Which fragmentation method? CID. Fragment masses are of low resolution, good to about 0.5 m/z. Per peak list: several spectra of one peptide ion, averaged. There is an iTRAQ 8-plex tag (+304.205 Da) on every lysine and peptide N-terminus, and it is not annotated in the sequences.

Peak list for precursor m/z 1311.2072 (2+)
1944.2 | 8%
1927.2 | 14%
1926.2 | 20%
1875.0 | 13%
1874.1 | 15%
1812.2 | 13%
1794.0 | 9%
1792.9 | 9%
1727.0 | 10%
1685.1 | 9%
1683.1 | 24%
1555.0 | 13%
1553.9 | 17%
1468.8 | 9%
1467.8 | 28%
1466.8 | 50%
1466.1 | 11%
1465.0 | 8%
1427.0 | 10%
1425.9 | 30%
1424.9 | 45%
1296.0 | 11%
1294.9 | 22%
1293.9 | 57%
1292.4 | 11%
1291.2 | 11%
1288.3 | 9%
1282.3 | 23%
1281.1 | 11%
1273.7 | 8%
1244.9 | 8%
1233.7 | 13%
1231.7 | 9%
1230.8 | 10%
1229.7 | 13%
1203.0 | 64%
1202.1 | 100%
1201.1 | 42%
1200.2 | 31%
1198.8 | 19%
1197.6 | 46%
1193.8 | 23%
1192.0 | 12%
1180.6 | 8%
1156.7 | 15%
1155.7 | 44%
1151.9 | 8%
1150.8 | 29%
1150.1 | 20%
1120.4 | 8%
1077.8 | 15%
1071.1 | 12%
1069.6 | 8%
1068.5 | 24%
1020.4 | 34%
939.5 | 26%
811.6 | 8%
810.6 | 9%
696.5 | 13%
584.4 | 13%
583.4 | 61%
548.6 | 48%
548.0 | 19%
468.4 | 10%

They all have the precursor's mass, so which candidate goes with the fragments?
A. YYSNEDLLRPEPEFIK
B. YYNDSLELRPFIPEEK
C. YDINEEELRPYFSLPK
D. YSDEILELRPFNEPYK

The answer is C, YDINEEELRPYFSLPK.

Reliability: 0.99
Explained peaks: 468.4 -> b1+; 548.6 -> y2+; 583.4 -> b2+; 584.4 -> b2+ 13C; 696.5 -> b3+; 810.6 -> b4+; 939.5 -> b5+; 1020.4 -> y14++; 1068.5 -> b6+; 1069.6 -> b6+ 13C; 1077.8 -> y15++; 1155.7 -> y7+; 1156.7 -> y7+ 13C; 1180.6 -> b7-NH3+; 1197.6 -> b7+; 1198.8 -> b7+ 13C; 1424.9 -> y9+; 1425.9 -> y9+ 13C; 1466.8 -> b9+; 1467.8 -> b9+ 13C; 1553.9 -> y10+; 1555.0 -> y10+ 13C; 1683.1 -> y11+; 1727.0 -> b11+; 1812.2 -> y12+; 1874.1 -> b12+; 1875.0 -> b12+ 13C; 1926.2 -> y13+; 1927.2 -> y13+ 13C